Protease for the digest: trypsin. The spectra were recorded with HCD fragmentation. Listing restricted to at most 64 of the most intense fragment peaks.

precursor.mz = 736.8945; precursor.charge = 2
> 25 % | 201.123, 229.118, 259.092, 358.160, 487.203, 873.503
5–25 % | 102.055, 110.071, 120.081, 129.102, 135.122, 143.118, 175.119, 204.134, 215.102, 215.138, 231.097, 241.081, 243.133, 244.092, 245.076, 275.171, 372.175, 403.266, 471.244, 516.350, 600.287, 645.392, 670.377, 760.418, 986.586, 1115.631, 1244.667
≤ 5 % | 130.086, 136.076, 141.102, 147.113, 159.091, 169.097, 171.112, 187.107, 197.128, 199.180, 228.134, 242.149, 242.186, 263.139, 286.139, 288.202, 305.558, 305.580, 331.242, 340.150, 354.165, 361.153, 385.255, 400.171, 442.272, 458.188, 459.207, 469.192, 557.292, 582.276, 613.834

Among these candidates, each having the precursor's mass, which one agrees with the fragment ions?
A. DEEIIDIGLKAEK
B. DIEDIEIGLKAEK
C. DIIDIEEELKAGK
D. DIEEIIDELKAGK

It's D: DIEEIIDELKAGK. The counts of b and y ions that match are 7 for A, 6 for B, 8 for C and 15 for D.

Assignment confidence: 0.99
Peak annotations: y1 147.113 | y2 204.134 | y3 275.171 | y4 403.266 | y5 516.350 | y6 645.392 | y7 760.418 | y8 873.503 | y9 986.586 | y10 1115.631 | y11 1244.667 | b2 229.118 | b3 358.160 | b4 487.203 | b5 600.287 | y1-H2O 129.102 | y1-NH3 130.086 | y2-NH3 187.107 | y4-H2O 385.255 | y11-H2O++ 613.834 | y12-H2O++ 670.377 | b3-H2O 340.150 | b4-H2O 469.192 | b5-H2O 582.276 | a2 201.123 | a4 459.207 | int(IE-CO) 215.138 | int(EE-CO) 231.097 | int(EE-H2O) 241.081 | int(LK) 242.186 | int(IE) 243.133 | int(DE) 245.076 | int(EE) 259.092 | int(IEE-H2O) 354.165 | int(IEE) 372.175 | int(EIID) 471.244 | immonium E 102.055